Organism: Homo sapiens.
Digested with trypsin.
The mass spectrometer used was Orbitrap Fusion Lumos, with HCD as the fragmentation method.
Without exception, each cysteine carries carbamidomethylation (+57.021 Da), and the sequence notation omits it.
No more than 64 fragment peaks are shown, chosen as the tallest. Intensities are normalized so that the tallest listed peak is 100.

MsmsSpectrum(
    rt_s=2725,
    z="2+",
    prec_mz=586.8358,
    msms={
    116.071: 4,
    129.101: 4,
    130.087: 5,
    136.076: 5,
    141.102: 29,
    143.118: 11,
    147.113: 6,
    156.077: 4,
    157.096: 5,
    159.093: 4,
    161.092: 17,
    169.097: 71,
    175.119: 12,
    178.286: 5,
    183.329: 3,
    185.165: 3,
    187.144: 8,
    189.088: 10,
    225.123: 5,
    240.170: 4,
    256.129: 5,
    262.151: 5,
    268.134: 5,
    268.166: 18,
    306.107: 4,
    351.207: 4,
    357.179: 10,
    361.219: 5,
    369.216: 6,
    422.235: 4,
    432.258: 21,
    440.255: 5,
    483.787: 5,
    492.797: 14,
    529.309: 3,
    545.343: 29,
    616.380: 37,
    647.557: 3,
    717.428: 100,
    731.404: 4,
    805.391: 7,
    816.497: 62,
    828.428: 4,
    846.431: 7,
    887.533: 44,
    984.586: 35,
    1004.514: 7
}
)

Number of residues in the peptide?
12 residues.

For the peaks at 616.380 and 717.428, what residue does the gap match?
They sit 101.048 apart, and that matches threonine (T) (residue mass 101.048).

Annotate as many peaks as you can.
y1 +R at 175.119, y2 +S at 262.151, y3 +V at 361.219, y4 +A at 432.258, y5 +L at 545.343, y6 +A at 616.380, y7 +T at 717.428, y8 +V at 816.497, y9 +A at 887.533, y10 +P at 984.586, y10++ at 492.797, b2 +TS at 189.088, b4 +PA at 357.179, y10-H2O++ at 483.787, b3-H2O at 268.134, a2 at 161.092, PA-CO internal at 141.102, PA internal at 169.097, SPA internal at 256.129, PAV internal at 268.166, PAVT internal at 369.216, PAVTA internal at 440.255

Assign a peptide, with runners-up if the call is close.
{"TSPAVTALAVSR": 0.99}

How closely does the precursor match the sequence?
The calculated m/z equals 586.8353; accordingly, the error equals +0.8 ppm.

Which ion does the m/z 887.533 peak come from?
m/z 887.533, ion y9, the last 9 residues (AVTALAVSR), charge 1+.

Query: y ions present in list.
y1, y2, y3, y4, y5, y6, y7, y8, y9 and y10.